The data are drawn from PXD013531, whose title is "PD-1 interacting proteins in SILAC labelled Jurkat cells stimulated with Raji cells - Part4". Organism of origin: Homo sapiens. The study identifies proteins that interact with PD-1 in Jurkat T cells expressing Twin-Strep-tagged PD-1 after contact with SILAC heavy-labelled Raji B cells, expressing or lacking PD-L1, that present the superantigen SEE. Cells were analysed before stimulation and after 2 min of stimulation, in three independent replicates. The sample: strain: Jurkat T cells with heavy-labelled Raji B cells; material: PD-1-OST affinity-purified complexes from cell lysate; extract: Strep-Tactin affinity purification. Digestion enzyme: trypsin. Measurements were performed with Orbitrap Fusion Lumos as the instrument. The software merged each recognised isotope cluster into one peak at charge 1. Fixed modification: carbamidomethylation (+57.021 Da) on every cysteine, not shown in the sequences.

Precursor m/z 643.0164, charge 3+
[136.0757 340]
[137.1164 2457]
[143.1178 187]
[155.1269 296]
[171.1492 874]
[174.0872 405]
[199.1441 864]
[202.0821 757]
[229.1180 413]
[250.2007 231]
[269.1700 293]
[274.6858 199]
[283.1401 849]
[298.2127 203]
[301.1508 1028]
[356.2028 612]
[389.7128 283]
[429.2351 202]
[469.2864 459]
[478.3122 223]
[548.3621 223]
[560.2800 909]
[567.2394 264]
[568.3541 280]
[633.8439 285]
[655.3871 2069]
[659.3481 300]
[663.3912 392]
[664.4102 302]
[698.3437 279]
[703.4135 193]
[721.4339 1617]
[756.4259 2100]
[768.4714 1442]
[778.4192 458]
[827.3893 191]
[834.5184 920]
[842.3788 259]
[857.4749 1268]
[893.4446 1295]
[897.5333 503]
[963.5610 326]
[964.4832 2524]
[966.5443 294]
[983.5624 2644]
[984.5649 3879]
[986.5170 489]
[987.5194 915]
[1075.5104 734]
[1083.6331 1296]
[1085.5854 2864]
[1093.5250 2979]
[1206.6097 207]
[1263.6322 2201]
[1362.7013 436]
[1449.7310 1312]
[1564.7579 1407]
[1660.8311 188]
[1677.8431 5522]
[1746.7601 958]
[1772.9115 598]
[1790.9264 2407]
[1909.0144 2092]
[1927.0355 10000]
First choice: K(+8)ILDSVGIEADDDR(+10)LNK(+8) 0.99
Matched intensity: 55% | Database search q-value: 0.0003 | Measured neutral mass: 1926.027 Da | Residues the ladder does not order: R14-L15
Ions assigned:
[136.0757 340] = none
[137.1164 2457] = y1-H2O
[143.1178 187] = none
[155.1269 296] = y1
[171.1492 874] = none
[174.0872 405] = none
[199.1441 864] = none
[202.0821 757] = none
[229.1180 413] = none
[250.2007 231] = b2
[269.1700 293] = y2
[274.6858 199] = y4++
[283.1401 849] = none
[298.2127 203] = none
[301.1508 1028] = none
[356.2028 612] = none
[389.7128 283] = y6++
[429.2351 202] = int(ILDS)
[469.2864 459] = none
[478.3122 223] = b4
[548.3621 223] = y4
[560.2800 909] = none
[567.2394 264] = none
[568.3541 280] = none
[633.8439 285] = none
[655.3871 2069] = none
[659.3481 300] = none
[663.3912 392] = y5
[664.4102 302] = b6
[698.3437 279] = none
[703.4135 193] = none
[721.4339 1617] = b7
[756.4259 2100] = none
[768.4714 1442] = none
[778.4192 458] = y6
[827.3893 191] = none
[834.5184 920] = b8
[842.3788 259] = none
[857.4749 1268] = none
[893.4446 1295] = y7
[897.5333 503] = none
[963.5610 326] = b9
[964.4832 2524] = y8
[966.5443 294] = none
[983.5624 2644] = none
[984.5649 3879] = none
[986.5170 489] = none
[987.5194 915] = none
[1075.5104 734] = y9-H2O
[1083.6331 1296] = none
[1085.5854 2864] = none
[1093.5250 2979] = y9
[1206.6097 207] = y10
[1263.6322 2201] = y11
[1362.7013 436] = y12
[1449.7310 1312] = y13
[1564.7579 1407] = y14
[1660.8311 188] = none
[1677.8431 5522] = y15
[1746.7601 958] = none
[1772.9115 598] = b16
[1790.9264 2407] = y16
[1909.0144 2092] = none
[1927.0355 10000] = precursor